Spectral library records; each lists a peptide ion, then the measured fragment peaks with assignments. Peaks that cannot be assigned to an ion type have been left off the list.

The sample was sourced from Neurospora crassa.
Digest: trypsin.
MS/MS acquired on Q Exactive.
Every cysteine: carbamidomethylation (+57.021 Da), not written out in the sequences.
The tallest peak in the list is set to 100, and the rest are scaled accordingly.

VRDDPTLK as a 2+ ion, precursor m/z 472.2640
101.107 ... 2 K immonium; 112.087 ... 4 R-NH3 immonium; 129.103 ... 62 y1-H2O; 130.087 ... 30 y1-NH3; 147.113 ... 37 y1; 239.151 ... 7 b2-NH3; 242.188 ... 4 y2-H2O; 243.620 ... 3 b4^2;
256.177 ... 2 b2; 260.198 ... 16 y2; 361.247 ... 2 y3; 371.204 ... 8 b3; 387.165 ... 2 internal RDD; 440.288 ... 3 y4-H2O; 458.298 ... 18 y4; 469.207 ... 3 b4-NH3;
486.232 ... 100 b4; 583.282 ... 3 b5; 656.335 ... 8 a6; 666.324 ... 13 b6-H2O; 684.333 ... 17 b6
Confidence in the match: 99%

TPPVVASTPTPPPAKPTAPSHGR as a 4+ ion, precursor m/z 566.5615
110.072 ... 3 H immonium; 141.103 ... 3 internal PA-CO; 145.098 ... 3 internal TA-CO; 155.082 ... 13 internal TA-H2O; 158.092 ... 3 y1-NH3; 167.119 ... 8 internal PP-CO; 169.098 ... 5 internal PA; 169.134 ... 23 internal PV-CO;
171.113 ... 66 a2; 173.092 ... 14 internal TA; 175.119 ... 14 y1; 181.098 ... 17 b2-H2O; 195.114 ... 17 internal PP; 197.129 ... 19 internal PV; 199.109 ... 32 b2; 200.140 ... 8 internal AK;
232.140 ... 3 y2; 266.151 ... 8 internal PPA; 277.146 ... 13 y5^2; 294.183 ... 17 internal PPV; 296.164 ... 4 b3; 296.198 ... 10 internal PVV; 297.194 ... 20 internal PAK; 363.204 ... 5 internal PPPA;
367.235 ... 9 a4; 369.201 ... 3 y3; 373.541 ... 4 y11^3; 393.251 ... 19 internal PPVV; 394.246 ... 29 internal PPAK; 395.231 ... 4 b4; 405.891 ... 5 y12^3; 411.715 ... 3 y8^2;
412.218 ... 4 y8^2 13C; 438.243 ... 13 y13^3; 456.231 ... 12 y4; 464.286 ... 12 internal PPVVA; 466.756 ... 3 y9-H2O^2; 475.762 ... 3 y9^2; 491.299 ... 13 internal PPPAK; 494.297 ... 12 b5;
535.277 ... 3 y5-H2O; 553.286 ... 32 y5; 559.810 ... 25 y11^2; 599.325 ... 8 y12-H2O^2; 608.335 ... 88 y12^2; 624.321 ... 5 y6; 634.361 ... 15 b7-H2O; 656.862 ... 37 y13^2;
707.389 ... 3 y14^2; 725.364 ... 4 y7; 735.399 ... 12 b8-H2O; 753.412 ... 9 b8; 805.393 ... 4 y8-NH3; 822.423 ... 100 y8; 950.514 ... 3 y9; 1118.608 ... 29 y11;
1215.644 ... 11 y12
Confidence in the match: 99%